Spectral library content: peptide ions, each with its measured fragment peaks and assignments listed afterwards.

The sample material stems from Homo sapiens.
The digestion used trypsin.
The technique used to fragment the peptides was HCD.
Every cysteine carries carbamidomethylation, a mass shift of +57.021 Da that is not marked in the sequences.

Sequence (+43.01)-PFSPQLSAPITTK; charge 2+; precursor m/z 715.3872
101.071  12 "Q immonium"
102.055  8
110.072  13
113.071  21 "a1"
120.081  23 "F immonium"
129.102  10 "y1-18"
136.076  10
141.066  61 "b1"
147.113  9 "y1"
157.097  7
175.119  7
177.102  7
183.149  7
226.118  20 "internal PQ"
228.134  7
248.161  6 "y2"
254.149  7
260.139  22 "a2"
288.134  74 "b2"
299.171  8
329.160  7
332.161  7 "internal FSP"
339.205  11 "internal PQL"
347.172  14 "a3"
349.210  9 "y3"
357.152  9 "b3-18"
375.166  32 "b3"
426.233  7 "internal SPQL"
528.309  47 "y10^2"
559.345  35 "y5"
562.819  8 "y11-18^2"
571.825  10 "y11^2"
630.382  15 "y6"
717.415  31 "y7"
776.394  8
830.500  23 "y8"
958.562  8 "y9"
1016.470  7
1055.609  100 "y10"
1142.646  19 "y11"
Certainty: 99%

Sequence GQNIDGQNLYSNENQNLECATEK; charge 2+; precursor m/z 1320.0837
186.087  9 "b2"
300.130  31 "b3"
377.203  22 "y3"
413.215  10 "b4"
448.238  29 "y4"
528.242  26 "b5"
608.270  58 "y5"
696.386  79
713.322  9 "b7"
737.310  43 "y6"
764.368  18
793.312  10
810.345  19 "b8-17"
850.400  27 "y7"
906.402  10
923.423  28 "b9-17"
940.448  31 "b9"
954.478  9
964.437  38 "y8"
1086.493  22 "b10-17"
1092.486  10 "y9"
1093.504  9
1103.514  19 "b10"
1114.460  8
1206.559  34
1303.566  18
1311.572  45 "precursor-17^2"
1335.586  21 "y11"
1449.613  41 "y12"
1450.647  10
1536.657  100 "y13"
1538.676  9
1682.708  10 "y14-17"
1699.726  76 "y14"
1812.812  23 "y15"
1926.848  29 "y16"
2111.929  11 "y18"
2112.940  21 "y18 M+1"
2226.979  20 "y19"
2227.950  11
Certainty: 99%